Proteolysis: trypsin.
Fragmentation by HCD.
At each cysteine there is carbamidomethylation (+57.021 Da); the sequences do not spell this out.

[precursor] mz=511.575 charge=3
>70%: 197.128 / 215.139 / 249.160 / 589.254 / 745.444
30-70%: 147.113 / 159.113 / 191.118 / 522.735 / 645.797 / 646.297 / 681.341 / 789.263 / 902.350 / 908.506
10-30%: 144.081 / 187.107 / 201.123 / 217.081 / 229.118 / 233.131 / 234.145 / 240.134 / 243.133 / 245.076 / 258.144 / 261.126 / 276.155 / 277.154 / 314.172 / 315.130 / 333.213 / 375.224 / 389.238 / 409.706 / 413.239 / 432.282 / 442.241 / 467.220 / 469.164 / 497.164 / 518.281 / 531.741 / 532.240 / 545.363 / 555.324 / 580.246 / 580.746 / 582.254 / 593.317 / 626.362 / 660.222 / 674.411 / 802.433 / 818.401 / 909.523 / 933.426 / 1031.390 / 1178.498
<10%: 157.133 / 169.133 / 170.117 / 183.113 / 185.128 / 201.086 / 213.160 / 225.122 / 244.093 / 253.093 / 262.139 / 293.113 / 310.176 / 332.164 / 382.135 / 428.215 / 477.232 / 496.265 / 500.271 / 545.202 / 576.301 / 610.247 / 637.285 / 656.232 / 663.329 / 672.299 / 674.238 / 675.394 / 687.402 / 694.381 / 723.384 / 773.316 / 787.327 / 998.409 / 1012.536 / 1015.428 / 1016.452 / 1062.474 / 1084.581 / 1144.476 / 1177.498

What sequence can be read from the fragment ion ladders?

The precursor has m/z 511.575 and charge 3+, which gives a neutral mass of 1531.703 Da.

The y-ion series, read from the C-terminus, with a start of 19.018 (water plus a proton):
y1 147.113: +128.095 = K
y2 276.155: +129.042 = E
y3 389.238: +113.083 = L/I
y4 518.281: +129.043 = E
y5 681.341: +163.060 = Y
y6 818.401: +137.060 = H
y7 933.426: +115.025 = D
y8 1062.474: +129.048 = E
y9 1177.498: +115.024 = D
From the final y ion to the whole peptide (MH+): 355.21 = residues not identified by this step

b ions read from the N-terminal end; the starting point is a proton (1.007):
b2 243.133: +242.126 = a gap that fits E + L/I, or K + N (order open)
b? 1015.428: +772.295 = residues not identified by this step
b? 1144.476: +129.048 = E
What remains between the final b ion and the whole peptide (MH+, less water)? 370.22 = residues not identified by this step

b 243.133 plus y 1177.498 differs from the neutral mass plus two protons by 113.09 = L/I

Together the steps give [242.126]LDEDHYELEK, with each open stretch written as its mass. Each L may be isoleucine.

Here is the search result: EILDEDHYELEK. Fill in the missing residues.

Gap 242.126 -> EI (242.127)
The whole peptide comes to 1531.704 Da, against 1531.703 measured.

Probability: 99%
Ion assignments:
589.25,y9++
215.14,a2
147.11,y1
646.30,y10++ 13C
681.34,y5
522.74,y8-H2O++
645.80,y10++
467.22,y7++
818.40,y6
276.16,y2
258.14,y2-H2O
532.24,y8++ 13C
531.74,y8++
933.43,y7
409.71,y6++
497.16,DEDH internal
389.24,y3
518.28,y4
580.75,y9-NH3++
580.25,y9-H2O++
243.13,b2
1178.50,y9 13C
225.12,b2-H2O
545.20,EDHY internal
1177.50,y9
1015.43,b8
500.27,y4-H2O
663.33,y5-H2O
1144.48,b9
1062.47,y8
637.29,y10-NH3++
382.14,EDH internal